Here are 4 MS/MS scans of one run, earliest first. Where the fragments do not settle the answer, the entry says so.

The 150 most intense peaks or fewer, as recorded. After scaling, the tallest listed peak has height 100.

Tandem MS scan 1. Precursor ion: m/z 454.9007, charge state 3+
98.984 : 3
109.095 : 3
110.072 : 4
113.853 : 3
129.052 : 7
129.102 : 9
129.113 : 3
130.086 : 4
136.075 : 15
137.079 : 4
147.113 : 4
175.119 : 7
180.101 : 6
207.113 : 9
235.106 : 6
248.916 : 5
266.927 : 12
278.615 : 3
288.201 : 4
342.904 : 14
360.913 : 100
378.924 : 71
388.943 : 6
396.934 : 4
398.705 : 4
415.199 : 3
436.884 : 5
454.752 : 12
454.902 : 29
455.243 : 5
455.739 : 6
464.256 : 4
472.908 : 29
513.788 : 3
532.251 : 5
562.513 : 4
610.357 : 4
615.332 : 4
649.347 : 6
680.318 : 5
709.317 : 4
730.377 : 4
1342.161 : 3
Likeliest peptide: unassigned

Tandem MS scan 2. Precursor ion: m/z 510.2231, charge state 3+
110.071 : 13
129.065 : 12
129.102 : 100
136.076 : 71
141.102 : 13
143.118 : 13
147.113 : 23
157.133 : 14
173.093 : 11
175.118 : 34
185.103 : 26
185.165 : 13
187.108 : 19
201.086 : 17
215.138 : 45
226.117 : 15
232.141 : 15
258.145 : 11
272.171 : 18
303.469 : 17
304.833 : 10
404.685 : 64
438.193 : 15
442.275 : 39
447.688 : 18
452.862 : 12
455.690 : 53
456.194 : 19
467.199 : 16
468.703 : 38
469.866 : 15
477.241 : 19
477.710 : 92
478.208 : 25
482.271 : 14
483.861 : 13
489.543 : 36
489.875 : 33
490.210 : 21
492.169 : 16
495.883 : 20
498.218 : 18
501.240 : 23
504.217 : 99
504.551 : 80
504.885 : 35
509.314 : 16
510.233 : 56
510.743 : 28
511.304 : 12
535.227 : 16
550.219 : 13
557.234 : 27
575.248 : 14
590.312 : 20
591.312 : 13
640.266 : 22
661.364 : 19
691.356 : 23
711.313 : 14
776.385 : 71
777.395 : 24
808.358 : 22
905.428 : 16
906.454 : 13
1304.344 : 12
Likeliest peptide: none found

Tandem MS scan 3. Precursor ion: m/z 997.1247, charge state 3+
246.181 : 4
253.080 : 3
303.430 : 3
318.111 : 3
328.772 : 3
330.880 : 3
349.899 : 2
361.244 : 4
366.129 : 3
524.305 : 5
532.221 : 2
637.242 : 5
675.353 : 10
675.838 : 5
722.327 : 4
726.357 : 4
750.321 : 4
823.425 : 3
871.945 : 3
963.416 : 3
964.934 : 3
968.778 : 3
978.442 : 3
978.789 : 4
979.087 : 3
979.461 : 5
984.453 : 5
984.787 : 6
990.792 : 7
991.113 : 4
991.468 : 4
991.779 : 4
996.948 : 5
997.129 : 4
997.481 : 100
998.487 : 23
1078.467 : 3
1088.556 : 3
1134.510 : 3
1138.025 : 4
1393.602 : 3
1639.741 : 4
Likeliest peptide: unidentified

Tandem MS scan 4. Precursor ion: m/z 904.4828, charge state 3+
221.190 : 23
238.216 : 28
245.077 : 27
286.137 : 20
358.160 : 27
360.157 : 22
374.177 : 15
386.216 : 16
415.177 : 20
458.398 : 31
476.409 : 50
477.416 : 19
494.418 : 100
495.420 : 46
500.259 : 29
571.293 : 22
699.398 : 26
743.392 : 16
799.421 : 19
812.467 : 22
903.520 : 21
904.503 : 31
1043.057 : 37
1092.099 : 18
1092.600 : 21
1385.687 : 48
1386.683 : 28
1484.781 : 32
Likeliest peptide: unknown

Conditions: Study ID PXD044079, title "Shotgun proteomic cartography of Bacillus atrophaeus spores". The sample analysed here came from Bacillus atrophaeus ATCC 9372. Recorded for this sample: strain: ATCC 9372; material: spores; extract: SDS-PAGE single band, trypsin digest. Digestion was done with trypsin. Acquisition was done on Q Exactive HF.